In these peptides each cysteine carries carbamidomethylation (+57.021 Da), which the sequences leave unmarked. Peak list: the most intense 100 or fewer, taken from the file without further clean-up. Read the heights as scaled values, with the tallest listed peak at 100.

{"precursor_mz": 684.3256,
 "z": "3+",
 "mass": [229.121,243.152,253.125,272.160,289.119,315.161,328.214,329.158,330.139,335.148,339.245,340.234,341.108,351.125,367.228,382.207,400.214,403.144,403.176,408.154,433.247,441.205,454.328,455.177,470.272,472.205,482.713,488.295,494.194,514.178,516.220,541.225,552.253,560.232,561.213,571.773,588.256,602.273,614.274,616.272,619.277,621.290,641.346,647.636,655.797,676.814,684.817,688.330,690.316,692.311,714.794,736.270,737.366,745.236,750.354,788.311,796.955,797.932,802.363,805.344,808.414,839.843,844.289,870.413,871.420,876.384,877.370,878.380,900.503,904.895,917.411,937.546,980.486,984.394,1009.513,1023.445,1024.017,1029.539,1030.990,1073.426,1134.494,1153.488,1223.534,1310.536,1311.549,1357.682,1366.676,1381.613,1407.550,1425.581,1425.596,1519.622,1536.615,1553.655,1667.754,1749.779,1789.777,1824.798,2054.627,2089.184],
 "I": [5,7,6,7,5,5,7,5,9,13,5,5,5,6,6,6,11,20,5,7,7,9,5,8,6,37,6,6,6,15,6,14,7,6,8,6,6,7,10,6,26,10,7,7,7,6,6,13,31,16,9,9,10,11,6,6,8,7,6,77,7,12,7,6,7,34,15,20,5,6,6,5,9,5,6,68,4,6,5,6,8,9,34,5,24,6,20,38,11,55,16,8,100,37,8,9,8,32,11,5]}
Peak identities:
272.160 int. IGT
335.148 y2
367.228 b4-H2O
403.144 int. N(+0.98)SAE
403.176 y6++
455.177 y3-NH3
472.205 y3
619.277 y4
690.316 y5
788.311 y6-NH3
805.344 y6
876.384 y7
1023.445 y8
1134.494 y9-H2O
1223.534 y10
1310.536 y11
1407.550 y12-H2O
1425.581 y12
1536.615 y13-NH3
1553.655 y13
1749.779 y15-H2O
1824.798 y16
Match: IIGTLQN(+0.98)SAEFADAFHCR
Reliability: 70%
Measured neutral mass: 2049.955 Da

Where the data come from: The origin of the sample is Mus musculus. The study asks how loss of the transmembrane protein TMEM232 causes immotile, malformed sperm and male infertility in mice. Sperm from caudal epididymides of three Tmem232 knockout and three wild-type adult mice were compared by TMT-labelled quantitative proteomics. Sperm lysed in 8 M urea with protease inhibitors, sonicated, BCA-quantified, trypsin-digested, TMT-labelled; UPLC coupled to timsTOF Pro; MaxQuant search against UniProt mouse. The sample: material: sperm from caudal epididymis; time: 8 weeks old; multiplexed genotypes: Tmem232 knockout and wild type. Cleavage enzyme: trypsin. Note that the instrument was timsTOF Pro. Fragment peaks have been charge-reduced to 1+ wherever their charge could be determined.